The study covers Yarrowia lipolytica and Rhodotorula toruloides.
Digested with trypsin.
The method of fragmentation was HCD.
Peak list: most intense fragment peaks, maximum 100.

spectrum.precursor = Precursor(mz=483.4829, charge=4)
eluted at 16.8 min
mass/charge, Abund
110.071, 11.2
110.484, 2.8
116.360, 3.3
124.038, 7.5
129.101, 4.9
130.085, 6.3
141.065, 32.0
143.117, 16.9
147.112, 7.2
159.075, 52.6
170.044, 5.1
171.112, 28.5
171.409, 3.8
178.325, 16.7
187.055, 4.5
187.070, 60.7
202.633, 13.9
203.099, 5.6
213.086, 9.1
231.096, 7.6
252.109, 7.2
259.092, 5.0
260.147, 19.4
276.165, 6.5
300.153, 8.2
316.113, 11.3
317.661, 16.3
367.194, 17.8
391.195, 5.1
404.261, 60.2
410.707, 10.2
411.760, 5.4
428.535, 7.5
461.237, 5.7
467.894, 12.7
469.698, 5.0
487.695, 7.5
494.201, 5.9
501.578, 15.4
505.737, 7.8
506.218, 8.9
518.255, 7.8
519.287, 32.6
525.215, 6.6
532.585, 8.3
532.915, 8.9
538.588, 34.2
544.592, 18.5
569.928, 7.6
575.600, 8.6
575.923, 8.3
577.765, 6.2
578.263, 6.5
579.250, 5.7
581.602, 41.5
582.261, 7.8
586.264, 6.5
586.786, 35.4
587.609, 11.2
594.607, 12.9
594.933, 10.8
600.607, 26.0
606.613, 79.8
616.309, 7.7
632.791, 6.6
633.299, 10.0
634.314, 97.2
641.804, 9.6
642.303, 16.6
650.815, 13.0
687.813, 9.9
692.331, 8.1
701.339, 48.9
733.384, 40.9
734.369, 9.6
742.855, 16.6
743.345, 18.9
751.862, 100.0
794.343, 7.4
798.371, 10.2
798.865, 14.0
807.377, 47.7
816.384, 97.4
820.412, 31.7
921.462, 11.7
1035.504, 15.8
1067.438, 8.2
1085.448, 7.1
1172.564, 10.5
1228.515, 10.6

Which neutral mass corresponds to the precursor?
1929.902 Da, the result of (m/z minus 1.00728) times 4.

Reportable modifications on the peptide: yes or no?
None.

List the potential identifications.
LGEETTQHNTSVDDTRK [near certain]

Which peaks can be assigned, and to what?
H immonium (110.071) | y1-H2O (129.101) | y1-NH3 (130.085) | a2 (143.117) | y1 (147.112) | internal GE-CO (159.075) | b2 (171.112) | internal GE (187.070) | y3^2 (202.633) | internal ET-H2O (213.086) | internal ET (231.096) | internal HN (252.109) | internal EE (259.092) | y4^2 (260.147) | b3 (300.153) | internal GEE (316.113) | y5^2 (317.661) | y6^2 (367.194) | y3 (404.261) | y7^2 (410.707) | y8^2 (461.237) | y12^3 (467.894) | y13^3 (501.578) | y9^2 (518.255) | y4 (519.287) | y14^3 (544.592) | y10^2 (586.786) | y15^3 (587.609) | y16^3 (606.613) | y5-H2O (616.309) | y5 (634.314) | y11-H2O^2 (641.804) | y11-NH3^2 (642.303) | y11^2 (650.815) | y12-H2O^2 (692.331) | y12^2 (701.339) | y6 (733.384) | y13-H2O^2 (742.855) | y13-NH3^2 (743.345) | y13^2 (751.862) | y14-H2O^2 (807.377) | y14^2 (816.384) | y7 (820.412) | y8 (921.462) | y9 (1035.504) | y10 (1172.564)

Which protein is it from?
Phospholipase D1 (AAT19DRAFT_14023, A0A2T0AAG6, Rhodotorula toruloides), residues 1645 to 1661; number of other genes with the same peptide: 1.

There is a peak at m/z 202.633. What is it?
The annotation at m/z 202.633 is y3^2, which stands for the last 3 residues (TRK), charge 2+.

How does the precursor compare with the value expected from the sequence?
Since the calculated m/z is 483.4830, the error works out to -0.2 ppm.